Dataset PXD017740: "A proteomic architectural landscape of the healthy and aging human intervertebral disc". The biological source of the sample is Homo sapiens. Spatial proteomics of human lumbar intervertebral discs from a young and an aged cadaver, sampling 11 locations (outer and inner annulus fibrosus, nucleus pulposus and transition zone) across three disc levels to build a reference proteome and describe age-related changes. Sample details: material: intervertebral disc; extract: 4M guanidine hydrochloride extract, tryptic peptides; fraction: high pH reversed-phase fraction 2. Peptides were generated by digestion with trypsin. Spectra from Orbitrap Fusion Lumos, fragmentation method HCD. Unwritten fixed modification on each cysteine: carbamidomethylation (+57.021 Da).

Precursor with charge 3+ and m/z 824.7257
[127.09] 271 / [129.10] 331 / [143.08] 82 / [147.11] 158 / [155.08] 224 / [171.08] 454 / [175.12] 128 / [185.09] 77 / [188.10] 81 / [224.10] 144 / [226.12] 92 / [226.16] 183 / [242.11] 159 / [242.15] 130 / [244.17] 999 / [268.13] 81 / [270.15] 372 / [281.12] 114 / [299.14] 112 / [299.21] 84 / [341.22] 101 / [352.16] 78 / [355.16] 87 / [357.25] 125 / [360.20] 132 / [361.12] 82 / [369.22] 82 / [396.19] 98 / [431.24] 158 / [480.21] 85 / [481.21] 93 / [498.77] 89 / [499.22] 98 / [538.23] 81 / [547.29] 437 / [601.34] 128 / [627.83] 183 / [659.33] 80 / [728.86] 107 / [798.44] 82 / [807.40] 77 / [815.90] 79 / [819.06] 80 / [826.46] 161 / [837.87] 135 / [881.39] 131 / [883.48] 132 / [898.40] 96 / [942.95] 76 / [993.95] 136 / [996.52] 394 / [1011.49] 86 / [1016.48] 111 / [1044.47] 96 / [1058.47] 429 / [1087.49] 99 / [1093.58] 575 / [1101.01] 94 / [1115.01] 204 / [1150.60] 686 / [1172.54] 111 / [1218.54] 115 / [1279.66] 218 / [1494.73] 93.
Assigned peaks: 147.11: y1+ +K; 244.17: y2+ +P; 357.25: y3+ +L; 798.44: y8+; 627.83: y12++; 728.86: y14++ +SD; 942.95: y18++; 1087.49: y20++ +CE; 1172.54: y22++ +GI; 299.21: b3+ +KGI; 659.33: b6+ +CEA; 1016.48: b9+ +LED; 1218.54: b11+ +SD; 837.87: b15++; 881.39: b16++ +S; 993.95: b19++ +PAG; 1058.47: b20++ +E; 1115.01: b21++ +L; 129.10: y1-H2O+; 226.16: y2-H2O+; 819.06: precursor-NH3+++; 226.12: int PAG; 355.16: int PAGE; 361.12: int CEA
Call: KGICEALEDSDGRQDSPAGELPK [99%]
Elemental formula: C101H166N30O40S
Calculated monoisotopic mass: 2471.1598 Da
Precursor error: -1.8 ppm
Backbone bonds with an ion: 12 of 22
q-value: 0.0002
Protein: Matrilin-2 (MATN2, O00339)